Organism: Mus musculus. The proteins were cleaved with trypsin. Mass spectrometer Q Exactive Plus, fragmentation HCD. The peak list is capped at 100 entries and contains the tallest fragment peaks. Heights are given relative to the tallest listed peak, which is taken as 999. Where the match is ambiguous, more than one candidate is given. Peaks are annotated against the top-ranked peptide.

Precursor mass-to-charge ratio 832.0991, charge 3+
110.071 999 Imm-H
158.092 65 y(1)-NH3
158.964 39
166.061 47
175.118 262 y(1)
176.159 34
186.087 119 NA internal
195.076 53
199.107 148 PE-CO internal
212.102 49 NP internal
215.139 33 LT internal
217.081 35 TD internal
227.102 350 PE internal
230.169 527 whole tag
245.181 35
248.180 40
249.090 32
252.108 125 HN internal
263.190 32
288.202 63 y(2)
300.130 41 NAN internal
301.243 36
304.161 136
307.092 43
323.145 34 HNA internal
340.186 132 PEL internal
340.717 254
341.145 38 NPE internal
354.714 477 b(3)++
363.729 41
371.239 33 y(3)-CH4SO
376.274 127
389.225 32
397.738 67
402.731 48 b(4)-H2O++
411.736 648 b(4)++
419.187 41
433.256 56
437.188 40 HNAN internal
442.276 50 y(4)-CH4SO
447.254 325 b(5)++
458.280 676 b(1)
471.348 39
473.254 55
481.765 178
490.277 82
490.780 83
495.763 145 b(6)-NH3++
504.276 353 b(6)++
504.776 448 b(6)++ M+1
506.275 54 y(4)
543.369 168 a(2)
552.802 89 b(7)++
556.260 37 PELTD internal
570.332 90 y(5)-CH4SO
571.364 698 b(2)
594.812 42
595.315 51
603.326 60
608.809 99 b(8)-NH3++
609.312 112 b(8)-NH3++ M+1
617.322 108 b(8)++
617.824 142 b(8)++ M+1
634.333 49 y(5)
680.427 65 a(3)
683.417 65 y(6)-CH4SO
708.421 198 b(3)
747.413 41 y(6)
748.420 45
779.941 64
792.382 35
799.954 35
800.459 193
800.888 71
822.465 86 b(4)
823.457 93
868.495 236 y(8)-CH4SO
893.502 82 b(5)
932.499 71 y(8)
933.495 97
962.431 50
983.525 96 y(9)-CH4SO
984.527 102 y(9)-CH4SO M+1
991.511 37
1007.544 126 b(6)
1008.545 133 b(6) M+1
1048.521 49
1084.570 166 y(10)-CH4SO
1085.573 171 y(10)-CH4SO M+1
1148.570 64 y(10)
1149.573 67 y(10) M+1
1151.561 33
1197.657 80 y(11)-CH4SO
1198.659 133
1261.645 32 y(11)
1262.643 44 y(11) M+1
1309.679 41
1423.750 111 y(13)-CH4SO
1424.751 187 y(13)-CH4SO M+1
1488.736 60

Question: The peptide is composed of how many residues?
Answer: 19 residues in total.

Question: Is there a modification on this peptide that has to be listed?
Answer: Yes, the peptide has a TMT 6/10/11-plex tag on the N-terminus, succinylation on K1 and oxidation on M17.

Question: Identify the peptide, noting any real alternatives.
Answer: [TMT6plex]-K[Succinyl]IHNANPELTDGQIQAM[Oxidation]LR
Conf.: high